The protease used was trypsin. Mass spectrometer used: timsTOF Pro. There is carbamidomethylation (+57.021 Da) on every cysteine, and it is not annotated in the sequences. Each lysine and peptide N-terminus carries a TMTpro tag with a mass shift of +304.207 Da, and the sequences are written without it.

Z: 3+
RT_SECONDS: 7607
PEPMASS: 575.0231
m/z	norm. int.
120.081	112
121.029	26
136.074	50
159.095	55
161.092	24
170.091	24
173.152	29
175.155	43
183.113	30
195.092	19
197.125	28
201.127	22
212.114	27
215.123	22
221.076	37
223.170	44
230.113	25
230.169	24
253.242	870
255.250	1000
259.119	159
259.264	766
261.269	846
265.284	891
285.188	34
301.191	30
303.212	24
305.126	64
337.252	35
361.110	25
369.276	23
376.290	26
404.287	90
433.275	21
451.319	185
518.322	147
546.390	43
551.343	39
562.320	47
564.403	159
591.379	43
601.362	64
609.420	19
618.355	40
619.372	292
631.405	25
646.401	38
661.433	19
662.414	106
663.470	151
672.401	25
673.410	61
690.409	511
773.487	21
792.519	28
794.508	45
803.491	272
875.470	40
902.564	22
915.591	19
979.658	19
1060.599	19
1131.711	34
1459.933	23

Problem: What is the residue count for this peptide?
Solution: 10 amino acid residues.

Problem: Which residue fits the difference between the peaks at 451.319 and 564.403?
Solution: Gap: 113.084 | Match: leucine or isoleucine (L/I) | Residue mass: 113.084

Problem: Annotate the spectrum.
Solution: 451.319 y(1) +K | 564.403 y(2) +L | 663.470 y(3) +V | 792.519 y(4) +E | 404.287 b(1) +V | 518.322 b(2) +N | 619.372 b(3) +T | 690.409 b(4) +A | 803.491 b(5) +L | 1060.599 b(7) +QE | 546.390 y(2)-H2O | 902.564 y(5)-H2O | 601.362 b(3)-H2O | 672.401 b(4)-H2O | 376.290 a(1) | 591.379 a(3) | 662.414 a(4)

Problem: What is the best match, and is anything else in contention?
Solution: VNTALQEVLK
How sure: 99%
Other contenders: none found

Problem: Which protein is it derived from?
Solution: 40S ribosomal protein S12 (Rps12, A0A061IHI0), residues 14 to 23 (not unique: other genes encoding it, 2).

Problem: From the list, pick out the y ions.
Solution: y1, y2, y3 and y4.

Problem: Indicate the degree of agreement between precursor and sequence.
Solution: The calculated m/z is 575.0252, so the error is -3.6 ppm.